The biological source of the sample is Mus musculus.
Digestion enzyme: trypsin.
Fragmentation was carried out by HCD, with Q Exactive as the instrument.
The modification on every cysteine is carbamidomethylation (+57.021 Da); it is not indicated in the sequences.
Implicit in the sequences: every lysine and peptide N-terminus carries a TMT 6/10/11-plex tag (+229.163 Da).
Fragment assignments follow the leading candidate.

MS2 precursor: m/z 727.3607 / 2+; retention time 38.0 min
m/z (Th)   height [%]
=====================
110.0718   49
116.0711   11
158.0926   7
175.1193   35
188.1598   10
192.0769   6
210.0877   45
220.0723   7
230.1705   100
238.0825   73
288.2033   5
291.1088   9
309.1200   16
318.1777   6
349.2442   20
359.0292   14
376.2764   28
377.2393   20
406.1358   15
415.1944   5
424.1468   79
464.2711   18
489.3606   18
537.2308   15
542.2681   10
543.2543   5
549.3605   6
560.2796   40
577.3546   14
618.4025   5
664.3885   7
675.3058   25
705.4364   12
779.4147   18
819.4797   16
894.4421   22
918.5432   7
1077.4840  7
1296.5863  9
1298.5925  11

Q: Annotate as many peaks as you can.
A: 230.17 = intact tag; 560.28 = y4+; 175.12 = y1+; 675.31 = y5+; 894.44 = b6+; 377.24 = b1+; 349.24 = a1+; 464.27 = b2+; 779.41 = b5+; 577.35 = b3+; 542.27 = y4-H2O+; 664.39 = b4+; 1077.48 = y9+; 158.09 = y1-NH3+; 549.36 = a3+; 543.25 = y4-NH3+; 415.19 = y3-NH3+

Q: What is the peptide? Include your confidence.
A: FSLSDDQQER
How sure: 99%

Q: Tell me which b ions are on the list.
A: b1, b2, b3, b4, b5 and b6.

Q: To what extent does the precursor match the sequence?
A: Taking 727.3597 as the calculated m/z, the error equals +1.4 ppm.

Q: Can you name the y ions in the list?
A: y1, y4, y5 and y9.